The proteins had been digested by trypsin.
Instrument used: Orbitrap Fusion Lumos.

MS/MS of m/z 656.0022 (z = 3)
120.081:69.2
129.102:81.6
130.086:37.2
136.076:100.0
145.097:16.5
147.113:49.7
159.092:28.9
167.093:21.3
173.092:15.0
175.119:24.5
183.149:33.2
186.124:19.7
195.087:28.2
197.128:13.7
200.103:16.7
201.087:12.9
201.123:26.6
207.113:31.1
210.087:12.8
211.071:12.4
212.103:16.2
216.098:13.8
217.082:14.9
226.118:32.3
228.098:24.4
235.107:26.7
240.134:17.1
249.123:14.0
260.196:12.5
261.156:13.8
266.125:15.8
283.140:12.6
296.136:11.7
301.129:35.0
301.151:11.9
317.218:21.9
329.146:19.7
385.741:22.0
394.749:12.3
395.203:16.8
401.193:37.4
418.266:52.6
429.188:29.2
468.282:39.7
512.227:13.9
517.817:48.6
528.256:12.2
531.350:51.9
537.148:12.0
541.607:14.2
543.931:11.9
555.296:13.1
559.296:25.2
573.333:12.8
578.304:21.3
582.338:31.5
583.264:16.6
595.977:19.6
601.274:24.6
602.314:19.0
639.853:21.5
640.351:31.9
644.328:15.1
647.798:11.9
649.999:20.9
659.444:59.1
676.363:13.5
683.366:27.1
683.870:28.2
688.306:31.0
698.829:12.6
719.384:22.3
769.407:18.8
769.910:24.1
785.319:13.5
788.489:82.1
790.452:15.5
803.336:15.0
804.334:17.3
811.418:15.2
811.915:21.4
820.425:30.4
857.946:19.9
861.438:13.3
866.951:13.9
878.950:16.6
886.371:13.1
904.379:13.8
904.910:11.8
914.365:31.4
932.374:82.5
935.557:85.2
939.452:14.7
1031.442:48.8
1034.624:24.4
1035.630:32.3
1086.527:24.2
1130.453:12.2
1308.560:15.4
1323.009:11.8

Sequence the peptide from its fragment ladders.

For precursor m/z 656.0022 and charge 3+: neutral mass 1964.985 Da.

y ions, from the C-terminus, starting at water plus a proton (19.018):
y1 147.113: +128.095 = K
y2 260.196: +113.083 = L/I
y3 317.218: +57.022 = G
y4 418.266: +101.048 = T
y5 531.350: +113.084 = L/I
y6 659.444: +128.094 = K
y7 788.489: +129.045 = E
y8 935.557: +147.068 = F
y9 1034.624: +99.067 = V
Last y ion to MH+: 931.37 = residues not identified by this step

b ions in order from the N-terminus, measured from a proton (1.007):
b2 235.107: +234.100 = maybe A + Y, or F + S, or H + P; order not shown
b4 429.188: +194.081 = maybe G + H; order not shown
b6 601.274: +172.086 = maybe A + T; order not shown
b7 688.306: +87.032 = S
b8 803.336: +115.030 = D
b9 932.374: +129.038 = E
b10 1031.442: +99.068 = V

The steps fix (234.100 Da)(194.081 Da)(172.086 Da)SDEVFEKLTGLK, where a mass stands for residues that they leave open. L = Leu or Ile.

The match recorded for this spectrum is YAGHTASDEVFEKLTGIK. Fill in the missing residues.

234.100: YA, 234.100 by calculation
194.081: GH, 194.080 by calculation
172.086: TA, 172.085 by calculation
The peptide's calculated mass is 1964.984 Da.

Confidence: 0.99
Annotation: 136.076 is Y immonium | 935.557 is y8 | 932.374 is b9 | 788.489 is y7 | 129.102 is y1-H2O | 120.081 is F immonium | 659.444 is y6 | 418.266 is y4 | 531.350 is y5 | 147.113 is y1 | 1031.442 is b10 | 517.817 is y9++ | 468.282 is y8++ | 401.193 is a4 | 130.086 is y1-NH3 | 640.351 is y11++ iso1 | 582.338 is y10++ | 914.365 is b9-H2O | 207.113 is a2 | 688.306 is b7 | 429.188 is b4 | 195.087 is internal GH | 683.870 is y12++ iso1 | 683.366 is y12++ | 235.107 is b2 | 201.123 is y4-NH3++ | 601.274 is b6 | 1034.624 is y9 | 769.910 is y14++ iso1 | 385.741 is y7-H2O++ | 317.218 is y3 | 639.853 is y11++ | 167.093 is internal GH-CO | 649.999 is prec-H2O+++ | 769.407 is y14++ | 583.264 is b6-H2O | 145.097 is internal TA-CO | 266.125 is internal AGH | 173.092 is internal TA | 803.336 is b8 | 512.227 is b5-H2O | 904.379 is a9 | 785.319 is b8-H2O | 573.333 is y10-H2O++ | 260.196 is y2 | 394.749 is y7++ | 296.136 is internal GHT